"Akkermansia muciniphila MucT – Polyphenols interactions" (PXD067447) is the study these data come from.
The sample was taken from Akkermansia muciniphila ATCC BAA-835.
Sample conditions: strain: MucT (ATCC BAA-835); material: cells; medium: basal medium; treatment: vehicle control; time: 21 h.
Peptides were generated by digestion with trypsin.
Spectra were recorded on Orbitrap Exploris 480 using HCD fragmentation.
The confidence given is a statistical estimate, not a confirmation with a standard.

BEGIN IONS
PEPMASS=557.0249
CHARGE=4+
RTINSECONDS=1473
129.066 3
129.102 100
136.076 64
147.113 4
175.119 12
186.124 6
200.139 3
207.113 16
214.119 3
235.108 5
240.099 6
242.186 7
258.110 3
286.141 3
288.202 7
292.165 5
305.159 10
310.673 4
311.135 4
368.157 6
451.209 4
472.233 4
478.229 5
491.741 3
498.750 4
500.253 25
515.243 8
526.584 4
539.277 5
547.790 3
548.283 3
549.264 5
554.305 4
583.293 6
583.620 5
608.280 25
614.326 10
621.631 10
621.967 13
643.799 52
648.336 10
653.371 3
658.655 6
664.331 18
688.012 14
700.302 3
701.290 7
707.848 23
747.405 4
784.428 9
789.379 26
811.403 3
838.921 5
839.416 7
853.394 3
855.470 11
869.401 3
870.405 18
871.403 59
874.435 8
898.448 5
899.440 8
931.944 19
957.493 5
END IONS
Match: YAKDAVYKAWQYEYRDR [99%]
Modifications: none; Formula: C103H145N27O29; Theoretical neutral mass: 2224.0702 Da; Mass error: +0.2 ppm; Share of listed intensity explained: 52%; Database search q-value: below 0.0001; Taxon: Akkermansia muciniphila; Neutral mass: 2224.070 Da; Residues whose order the peaks leave open: Y12-E13, Y14-D16
Ion assignments:
136.08 imm(Y)
175.12 y1
200.14 int(AK)
207.11 a2
235.11 b2
286.14 int(DAV)
292.17 int(YK)
305.16 y4++
451.21 y6++
472.23 y10+++
478.23 b4
515.24 y7++
526.58 y11+++
549.26 b5
583.29 y13+++
608.28 y8++
621.63 y14+++
621.97 y14+++ isotope
643.80 y9++
648.34 b6
664.33 y15+++
688.01 y16+++
707.85 y10++
789.38 y11++
811.40 b7
838.92 y12++
839.42 y12++ isotope
874.44 y13++
931.94 y14++